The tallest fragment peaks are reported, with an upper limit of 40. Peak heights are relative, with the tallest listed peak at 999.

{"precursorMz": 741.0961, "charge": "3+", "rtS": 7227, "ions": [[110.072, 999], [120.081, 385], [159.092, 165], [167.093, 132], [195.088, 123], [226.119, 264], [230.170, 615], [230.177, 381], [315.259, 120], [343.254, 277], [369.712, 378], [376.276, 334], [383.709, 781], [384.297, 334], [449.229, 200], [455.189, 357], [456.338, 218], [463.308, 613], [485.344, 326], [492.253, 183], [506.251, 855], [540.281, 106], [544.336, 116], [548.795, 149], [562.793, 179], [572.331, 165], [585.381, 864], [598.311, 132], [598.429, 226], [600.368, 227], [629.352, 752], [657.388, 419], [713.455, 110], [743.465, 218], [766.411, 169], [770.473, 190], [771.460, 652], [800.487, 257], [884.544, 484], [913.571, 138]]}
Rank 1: (tmt)-LIEWLPQNDLLGHSK(tmt), 99%
Modifications: a TMT 6/10/11-plex tag on the N-terminus and a TMT 6/10/11-plex tag on K15; Monoisotopic mass: 2220.2672 Da; Mass error: -0.3 ppm; Matched intensity: 53%; Backbone bonds with an ion: 10 of 14; From protein: 2-hydroxyacylsphingosine 1-beta-galactosyltransferase (UGT8, Q16880); Organism: Homo sapiens; Stretches of unproven order: P6-L10
Peak labels:
| m/z | ion |
|---|---|
| 376.28 | y1 |
| 463.31 | y2 |
| 600.37 | y3 |
| 657.39 | y4 |
| 770.47 | y5 |
| 343.25 | b1 |
| 456.34 | b2 |
| 585.38 | b3 |
| 771.46 | b4 |
| 884.54 | b5 |
| 315.26 | a1 |
| 743.47 | a4 |
| 167.09 | int(GH-CO) |
| 195.09 | int(GH) |
| 226.12 | int(PQ) |
| 455.19 | int(PQND) |
| 110.07 | H immonium |
| 159.09 | W immonium |
| 230.17 | whole tag |

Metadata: This one is from Homo sapiens. Enzymatic digestion was performed using trypsin. MS2 spectra: HCD, acquired on Q Exactive HF.